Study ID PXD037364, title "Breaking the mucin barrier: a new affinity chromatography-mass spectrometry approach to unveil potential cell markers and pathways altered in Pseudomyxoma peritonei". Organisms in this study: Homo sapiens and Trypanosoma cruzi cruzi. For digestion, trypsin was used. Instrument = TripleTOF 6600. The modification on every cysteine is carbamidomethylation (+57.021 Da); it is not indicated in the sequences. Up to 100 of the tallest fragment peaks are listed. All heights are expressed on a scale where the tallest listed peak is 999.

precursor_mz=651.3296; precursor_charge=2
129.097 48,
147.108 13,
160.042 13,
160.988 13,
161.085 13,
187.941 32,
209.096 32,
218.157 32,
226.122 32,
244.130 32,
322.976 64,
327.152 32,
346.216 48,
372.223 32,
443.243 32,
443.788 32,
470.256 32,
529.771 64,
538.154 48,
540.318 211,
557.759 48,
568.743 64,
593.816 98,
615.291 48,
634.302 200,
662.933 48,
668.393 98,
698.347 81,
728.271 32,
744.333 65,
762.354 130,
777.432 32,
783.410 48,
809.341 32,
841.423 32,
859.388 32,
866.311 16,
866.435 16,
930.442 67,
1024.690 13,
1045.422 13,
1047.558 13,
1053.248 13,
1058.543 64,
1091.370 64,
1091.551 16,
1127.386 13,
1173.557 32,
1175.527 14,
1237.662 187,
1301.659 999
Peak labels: 346.216 y3 +QAK, 540.318 y5 +PP, 783.410 y7 +DQ, 930.442 y8 +M(+15.99), 1058.543 y9 +K, 529.771 y9++, 593.816 y10++ +K, 244.130 b2 +DK, 372.223 b3 +K, 634.302 b5 +M(+15.99)D, 762.354 b6 +Q, 859.388 b7 +P, 226.122 b2-H2O, 698.347 b6-CH4SO, 744.333 b6-H2O, 1091.551 b10-CH4SO, 1301.659 precursor
ID: DKKM(+15.99)DQPPQAK
Certainty: 99%
PTMs: oxidation on M4
Elemental formula: C54H92N16O19S
Error: +0.1 ppm
Intensity explained: 64%
Bonds covered: 8 of 10